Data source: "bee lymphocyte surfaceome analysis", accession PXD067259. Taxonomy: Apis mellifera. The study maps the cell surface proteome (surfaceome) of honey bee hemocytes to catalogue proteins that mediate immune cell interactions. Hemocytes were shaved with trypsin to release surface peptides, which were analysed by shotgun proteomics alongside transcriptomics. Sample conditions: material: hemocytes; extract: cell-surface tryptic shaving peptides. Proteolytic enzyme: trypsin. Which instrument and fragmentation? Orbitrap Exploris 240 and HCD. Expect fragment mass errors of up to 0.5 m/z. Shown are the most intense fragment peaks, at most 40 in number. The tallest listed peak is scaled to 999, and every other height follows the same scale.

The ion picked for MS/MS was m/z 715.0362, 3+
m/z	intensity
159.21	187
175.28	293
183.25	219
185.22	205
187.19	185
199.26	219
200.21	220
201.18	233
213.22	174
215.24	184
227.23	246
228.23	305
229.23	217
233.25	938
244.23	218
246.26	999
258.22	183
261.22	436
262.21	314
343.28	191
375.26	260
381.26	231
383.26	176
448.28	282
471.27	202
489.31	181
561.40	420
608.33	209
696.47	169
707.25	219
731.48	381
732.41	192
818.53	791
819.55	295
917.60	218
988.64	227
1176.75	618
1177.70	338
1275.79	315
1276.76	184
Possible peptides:
1) IFNIDQHVGMAVSGLISDAR (confident, 99%)
Mods: none
Explained intensity: 66%
Cleavages seen: 11 of 19
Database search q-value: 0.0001
Measured neutral mass: 2142.087 Da
Ion assignments: 246.26 is y2, 233.25 is a2, 818.53 is y8, 1176.75 is y12, 261.22 is b2, 561.40 is y5, 731.48 is y7 or b6, 1177.70 is y12 13C, 1275.79 is y13, 228.23 is y2-H2O, 819.55 is y8 13C, 175.28 is y1, 448.28 is y4, 375.26 is b3, 988.64 is y10, 707.25 is y14^2+ or b13^2+, 917.60 is y9, 471.27 is b4-NH3, 343.28 is y3-H2O, 1276.76 is y13 13C